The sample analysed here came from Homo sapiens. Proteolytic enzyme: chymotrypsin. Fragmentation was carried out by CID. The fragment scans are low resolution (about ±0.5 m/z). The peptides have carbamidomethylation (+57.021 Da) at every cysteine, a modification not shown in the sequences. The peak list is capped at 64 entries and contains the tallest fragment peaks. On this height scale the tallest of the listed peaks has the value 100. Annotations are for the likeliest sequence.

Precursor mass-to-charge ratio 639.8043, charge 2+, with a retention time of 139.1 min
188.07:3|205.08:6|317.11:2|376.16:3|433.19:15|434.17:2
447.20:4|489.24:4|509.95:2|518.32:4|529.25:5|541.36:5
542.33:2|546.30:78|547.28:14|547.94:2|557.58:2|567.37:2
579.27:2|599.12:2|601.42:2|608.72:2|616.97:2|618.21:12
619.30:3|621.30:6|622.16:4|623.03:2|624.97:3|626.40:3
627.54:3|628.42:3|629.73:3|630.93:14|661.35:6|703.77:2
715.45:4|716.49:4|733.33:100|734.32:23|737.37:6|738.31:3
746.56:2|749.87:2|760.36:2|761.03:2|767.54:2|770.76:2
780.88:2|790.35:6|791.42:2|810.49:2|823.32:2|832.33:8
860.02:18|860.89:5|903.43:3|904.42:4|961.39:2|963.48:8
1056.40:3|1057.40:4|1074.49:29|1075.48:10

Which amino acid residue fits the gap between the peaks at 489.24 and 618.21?
The peaks are 128.97 apart, matching glutamate (E) with residue mass 129.04.

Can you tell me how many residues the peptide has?
11 residues in total.

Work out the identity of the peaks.
y1 +W at 205.08 | y4 +NGL at 489.24 | y5 +E at 618.21 | y6 +D at 733.33 | y7 +V at 832.33 | y8 +A at 903.43 | b3 +IDF at 376.16 | b4 +A at 447.20 | b5 +V at 546.30 | b6 +D at 661.35 | b7 +E at 790.35 | b8 +N at 904.42 | b9 +G at 961.39 | b10 +L at 1074.49 | b10-H2O at 1056.40 | b10-NH3 at 1057.40 | a5 at 518.32 | parent-H2O++ at 630.93 | b5 isotope at 547.28 | y5 isotope at 619.30 | y6 isotope at 734.32 | b7 isotope at 791.42 | b10 isotope at 1075.48

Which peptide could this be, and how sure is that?
IDFAVDENGLW
Estimated confidence: 99%

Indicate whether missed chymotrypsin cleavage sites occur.
2: after F3 and L10.